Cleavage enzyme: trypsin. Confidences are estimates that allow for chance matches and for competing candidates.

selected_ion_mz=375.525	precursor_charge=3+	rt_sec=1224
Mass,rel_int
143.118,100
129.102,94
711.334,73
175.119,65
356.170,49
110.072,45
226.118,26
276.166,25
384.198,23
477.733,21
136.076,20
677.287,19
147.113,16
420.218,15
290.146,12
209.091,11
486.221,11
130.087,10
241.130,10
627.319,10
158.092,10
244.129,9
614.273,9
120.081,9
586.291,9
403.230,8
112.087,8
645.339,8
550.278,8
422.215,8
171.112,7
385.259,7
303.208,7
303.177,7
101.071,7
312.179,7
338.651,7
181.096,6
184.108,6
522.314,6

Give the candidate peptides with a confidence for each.
GIDKPQC(pam)HR (probable, 90%)

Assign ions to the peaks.
imm(Q) at 101.071 | imm(H) at 110.072 | imm(R-17) at 112.087 | a2 at 143.118 | y1-17 at 158.092 | b2 at 171.112 | y1 at 175.119 | PQ internal at 226.118 | DK internal at 244.129 | y2 at 312.179 | y5^2+ at 356.170 | y6^2+ at 420.218 | y7^2+ at 477.733 | y3 at 486.221 | y4 at 614.273 | y5 at 711.334

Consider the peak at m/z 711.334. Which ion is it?
The peak at m/z 711.334 is assigned to y5, which represents the last 5 residues (PQCHR), charge 1+.